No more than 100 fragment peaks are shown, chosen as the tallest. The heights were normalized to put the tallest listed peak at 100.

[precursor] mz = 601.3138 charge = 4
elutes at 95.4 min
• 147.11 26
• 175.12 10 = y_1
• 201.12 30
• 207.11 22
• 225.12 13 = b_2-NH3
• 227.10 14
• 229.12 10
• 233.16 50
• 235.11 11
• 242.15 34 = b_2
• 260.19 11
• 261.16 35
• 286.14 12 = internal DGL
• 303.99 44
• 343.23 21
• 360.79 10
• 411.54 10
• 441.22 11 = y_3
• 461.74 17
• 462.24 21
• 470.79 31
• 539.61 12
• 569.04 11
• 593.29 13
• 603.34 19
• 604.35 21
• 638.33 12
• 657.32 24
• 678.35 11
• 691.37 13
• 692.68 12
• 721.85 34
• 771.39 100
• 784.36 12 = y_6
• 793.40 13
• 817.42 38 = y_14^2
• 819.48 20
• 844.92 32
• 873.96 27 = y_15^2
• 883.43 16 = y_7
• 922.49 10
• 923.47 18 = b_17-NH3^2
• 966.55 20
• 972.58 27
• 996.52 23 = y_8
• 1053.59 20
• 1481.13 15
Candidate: LQEDGLLTNVSHVIVDEVHER
Certainty: very likely, 90%
Modifications: none
Chemical formula: C103H168N30O36
Share of listed intensity explained: 21%
Bond coverage: 8 of 20
Source protein: ATP-dependent RNA helicase DHX29 (DHX29, E1B9N7)
Protein positions: 683-703
Measured neutral mass: 2401.226 Da
Residues the ladder does not order: L1-Q2, E3-L6, T8-V13, D16-V18, H19-E20

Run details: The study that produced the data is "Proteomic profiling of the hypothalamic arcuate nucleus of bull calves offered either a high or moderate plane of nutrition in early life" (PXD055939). The sample analysed here came from Bos taurus. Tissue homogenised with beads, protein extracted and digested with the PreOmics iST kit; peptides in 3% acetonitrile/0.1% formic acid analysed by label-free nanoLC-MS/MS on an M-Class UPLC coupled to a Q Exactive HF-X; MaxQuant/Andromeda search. Digestion protease: trypsin. Fragmentation by HCD.